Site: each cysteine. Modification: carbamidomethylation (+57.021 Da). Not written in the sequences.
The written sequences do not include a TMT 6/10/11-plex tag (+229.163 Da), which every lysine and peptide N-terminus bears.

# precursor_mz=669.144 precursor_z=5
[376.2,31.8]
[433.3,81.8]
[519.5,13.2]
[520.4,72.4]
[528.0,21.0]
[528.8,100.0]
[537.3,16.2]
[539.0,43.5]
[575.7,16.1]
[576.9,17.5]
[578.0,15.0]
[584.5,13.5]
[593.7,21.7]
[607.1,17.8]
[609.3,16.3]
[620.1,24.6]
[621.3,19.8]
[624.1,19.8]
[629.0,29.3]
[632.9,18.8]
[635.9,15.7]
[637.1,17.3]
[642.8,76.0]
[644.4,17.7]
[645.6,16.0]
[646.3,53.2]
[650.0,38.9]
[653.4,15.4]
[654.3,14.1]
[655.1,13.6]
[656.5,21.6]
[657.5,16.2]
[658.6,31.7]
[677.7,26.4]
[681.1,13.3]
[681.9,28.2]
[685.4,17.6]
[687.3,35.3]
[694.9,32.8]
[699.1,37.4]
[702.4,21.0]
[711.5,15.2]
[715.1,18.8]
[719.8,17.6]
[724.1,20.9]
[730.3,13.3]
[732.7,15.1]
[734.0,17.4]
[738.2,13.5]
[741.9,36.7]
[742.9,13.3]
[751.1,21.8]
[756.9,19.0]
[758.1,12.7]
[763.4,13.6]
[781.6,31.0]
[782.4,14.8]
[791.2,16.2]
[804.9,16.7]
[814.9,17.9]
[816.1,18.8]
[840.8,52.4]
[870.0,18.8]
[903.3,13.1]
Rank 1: TEAVS[Phospho]PTVSQLSAVFENSEPPGALTSGK (likely); TEAVSPTVS[Phospho]QLSAVFENSEPPGALTSGK (long shot)
Neutral mass: 3340.684 Da
Assigned peaks for the first candidate: 376.2 is y1 +K; 433.3 is y2 +G; 520.4 is y3 +S; 528.8 is y9^2; 840.8 is b14^2; 650.0 is precursor-H3PO4^5

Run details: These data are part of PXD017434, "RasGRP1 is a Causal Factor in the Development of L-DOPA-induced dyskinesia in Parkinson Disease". The sample originates from Mus musculus. The sample: material: striatum; treatment: L-DOPA; extract: phosphopeptide enrichment (Fe-NTA). Protease: trypsin. Instrument = Orbitrap Fusion; fragmentation = CID. Fragment m/z values are accurate only to about 0.5.